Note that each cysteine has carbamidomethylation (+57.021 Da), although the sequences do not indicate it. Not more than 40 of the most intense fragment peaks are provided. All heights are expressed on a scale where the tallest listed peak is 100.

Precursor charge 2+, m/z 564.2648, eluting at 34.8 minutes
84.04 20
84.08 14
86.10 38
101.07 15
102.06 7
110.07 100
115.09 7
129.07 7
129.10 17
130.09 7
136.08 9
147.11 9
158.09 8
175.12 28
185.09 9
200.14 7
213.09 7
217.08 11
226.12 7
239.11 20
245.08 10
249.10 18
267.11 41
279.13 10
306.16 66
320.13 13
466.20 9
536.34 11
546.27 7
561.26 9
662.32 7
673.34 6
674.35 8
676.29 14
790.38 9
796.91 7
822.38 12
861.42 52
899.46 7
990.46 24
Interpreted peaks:
imm. E-18	84.04
imm. L/I	86.10
imm. Q	101.07
imm. E	102.06
imm. H	110.07
y1-17	158.09
y1	175.12
a2	239.11
b2-18	249.10
b2	267.11
y2	306.16
b3-18	320.13
b4	466.20
y5	662.32
y6	790.38
b7	822.38
y7	861.42
y8	990.46
Call: HEAQIQDMR 99%
Modified residues: none
Molecular formula: C45H74N16O16S
Calculated mass: 1126.5189 Da
Mass error: -3.5 ppm
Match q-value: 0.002
Species: Mus musculus

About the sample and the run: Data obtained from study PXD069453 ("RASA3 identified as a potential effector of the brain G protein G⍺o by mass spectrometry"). The sample derives from Mus musculus. Sample conditions: material: whole brain lysate immunoprecipitate; treatment: control IgG IP; extract: gel plug in-gel tryptic digest. The proteins were cleaved with trypsin. Spectra from Q Exactive Plus.